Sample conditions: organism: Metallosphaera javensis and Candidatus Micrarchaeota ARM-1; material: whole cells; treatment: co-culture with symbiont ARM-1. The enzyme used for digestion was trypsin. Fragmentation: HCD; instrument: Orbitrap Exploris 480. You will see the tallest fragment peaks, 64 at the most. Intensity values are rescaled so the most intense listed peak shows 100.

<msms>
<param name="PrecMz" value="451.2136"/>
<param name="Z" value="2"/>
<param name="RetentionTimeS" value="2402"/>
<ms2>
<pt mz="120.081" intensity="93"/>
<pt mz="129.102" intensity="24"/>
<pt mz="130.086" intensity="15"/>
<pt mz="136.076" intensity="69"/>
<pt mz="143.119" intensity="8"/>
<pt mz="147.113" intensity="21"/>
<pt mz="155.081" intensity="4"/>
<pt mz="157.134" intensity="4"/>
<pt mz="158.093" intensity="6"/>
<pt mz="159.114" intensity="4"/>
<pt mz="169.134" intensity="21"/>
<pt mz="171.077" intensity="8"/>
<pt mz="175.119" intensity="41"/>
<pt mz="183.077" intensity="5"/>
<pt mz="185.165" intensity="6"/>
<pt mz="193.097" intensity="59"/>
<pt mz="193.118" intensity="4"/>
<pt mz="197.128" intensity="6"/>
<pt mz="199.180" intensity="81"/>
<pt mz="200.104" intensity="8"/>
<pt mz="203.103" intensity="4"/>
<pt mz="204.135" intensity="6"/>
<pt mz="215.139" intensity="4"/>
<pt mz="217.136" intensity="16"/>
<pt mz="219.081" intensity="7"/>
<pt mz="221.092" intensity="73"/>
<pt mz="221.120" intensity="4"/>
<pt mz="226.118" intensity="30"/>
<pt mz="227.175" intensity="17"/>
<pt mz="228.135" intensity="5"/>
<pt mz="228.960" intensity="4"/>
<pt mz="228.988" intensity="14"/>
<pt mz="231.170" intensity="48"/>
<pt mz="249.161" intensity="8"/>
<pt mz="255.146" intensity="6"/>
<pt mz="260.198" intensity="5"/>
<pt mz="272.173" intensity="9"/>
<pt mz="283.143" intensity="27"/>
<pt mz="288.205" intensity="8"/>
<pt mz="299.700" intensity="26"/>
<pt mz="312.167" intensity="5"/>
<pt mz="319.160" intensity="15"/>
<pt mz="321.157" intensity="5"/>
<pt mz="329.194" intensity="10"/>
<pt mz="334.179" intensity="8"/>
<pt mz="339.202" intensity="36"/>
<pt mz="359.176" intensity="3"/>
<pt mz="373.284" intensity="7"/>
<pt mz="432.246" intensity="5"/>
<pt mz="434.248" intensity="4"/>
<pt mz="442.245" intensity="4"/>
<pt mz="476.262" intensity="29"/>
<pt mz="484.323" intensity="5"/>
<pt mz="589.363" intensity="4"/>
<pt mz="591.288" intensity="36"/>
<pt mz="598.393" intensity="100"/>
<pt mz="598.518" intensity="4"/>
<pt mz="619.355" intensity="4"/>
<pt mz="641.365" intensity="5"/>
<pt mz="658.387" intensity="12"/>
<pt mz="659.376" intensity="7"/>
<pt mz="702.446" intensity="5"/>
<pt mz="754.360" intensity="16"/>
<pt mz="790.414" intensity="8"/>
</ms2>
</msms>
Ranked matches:
1. FYDFGPR 0.99
Modified residues: none | Error: -0.4 ppm | Cleavages seen: 6 of 6 | Measured neutral mass: 900.413 Da | Residues the ladder does not order: none
Peak assignments: y1 (175.119) | y2 (272.173) | y3 (329.194) | y4 (476.262) | y5 (591.288) | y6 (754.360) | y1-NH3 (158.093) | y2-NH3 (255.146) | y3-NH3 (312.167) | a2 (283.143) | immonium F (120.081) | immonium Y (136.076)